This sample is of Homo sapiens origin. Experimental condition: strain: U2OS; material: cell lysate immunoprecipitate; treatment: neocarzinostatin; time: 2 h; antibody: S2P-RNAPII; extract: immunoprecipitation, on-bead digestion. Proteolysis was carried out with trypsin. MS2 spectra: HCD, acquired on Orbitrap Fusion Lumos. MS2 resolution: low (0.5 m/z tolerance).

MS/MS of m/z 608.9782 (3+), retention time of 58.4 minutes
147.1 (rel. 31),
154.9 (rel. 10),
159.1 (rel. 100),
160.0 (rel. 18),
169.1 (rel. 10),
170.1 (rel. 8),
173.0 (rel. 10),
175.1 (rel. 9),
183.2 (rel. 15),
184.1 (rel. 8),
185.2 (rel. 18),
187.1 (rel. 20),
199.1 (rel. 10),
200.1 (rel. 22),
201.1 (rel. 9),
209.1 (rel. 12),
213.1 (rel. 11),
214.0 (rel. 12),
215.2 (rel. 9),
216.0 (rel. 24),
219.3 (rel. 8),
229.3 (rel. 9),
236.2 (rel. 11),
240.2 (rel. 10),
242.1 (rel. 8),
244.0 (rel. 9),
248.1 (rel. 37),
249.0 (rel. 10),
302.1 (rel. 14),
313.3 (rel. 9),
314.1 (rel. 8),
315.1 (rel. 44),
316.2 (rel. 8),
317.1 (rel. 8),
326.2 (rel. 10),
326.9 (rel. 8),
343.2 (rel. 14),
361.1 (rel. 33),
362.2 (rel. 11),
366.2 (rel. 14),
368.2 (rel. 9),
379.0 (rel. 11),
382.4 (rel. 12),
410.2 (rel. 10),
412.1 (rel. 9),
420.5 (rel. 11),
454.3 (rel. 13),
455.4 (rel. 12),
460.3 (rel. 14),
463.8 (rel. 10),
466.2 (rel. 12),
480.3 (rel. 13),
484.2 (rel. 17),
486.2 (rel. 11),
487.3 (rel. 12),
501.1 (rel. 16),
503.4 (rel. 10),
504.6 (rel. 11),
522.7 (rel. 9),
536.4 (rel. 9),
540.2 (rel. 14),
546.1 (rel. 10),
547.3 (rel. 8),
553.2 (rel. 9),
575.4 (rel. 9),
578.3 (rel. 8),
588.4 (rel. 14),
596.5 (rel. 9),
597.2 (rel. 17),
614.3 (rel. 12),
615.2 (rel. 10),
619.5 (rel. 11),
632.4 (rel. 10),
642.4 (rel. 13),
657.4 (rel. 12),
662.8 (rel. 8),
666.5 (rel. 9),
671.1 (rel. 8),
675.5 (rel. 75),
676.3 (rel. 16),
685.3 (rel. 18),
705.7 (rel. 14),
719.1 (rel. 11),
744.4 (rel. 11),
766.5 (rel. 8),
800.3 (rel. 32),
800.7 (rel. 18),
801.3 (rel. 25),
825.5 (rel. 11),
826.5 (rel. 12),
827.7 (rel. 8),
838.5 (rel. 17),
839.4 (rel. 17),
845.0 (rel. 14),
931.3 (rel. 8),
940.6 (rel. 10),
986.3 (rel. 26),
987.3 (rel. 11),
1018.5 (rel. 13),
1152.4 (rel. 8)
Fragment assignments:
147.1  y1
248.1  y2
361.1  y3
460.3  y4
588.4  y5
675.5  y6
838.5  y7
662.8  y11^2
501.1  b4
614.3  b5
685.3  b6
800.3  b7
986.3  b8
575.4  b9^2
343.2  b6^2 or y3-18
159.1  immonium W
362.2  y3 M+1
676.3  y6 M+1
987.3  b8 M+1
Assignment: KEENLADWYSQVITK via the M+1 peak (fairly high)
PTMs: none
Theoretical neutral mass: 1822.9101 Da
Matched intensity: 34%
Precursor neutral mass: 1823.913 Da (M+1 peak)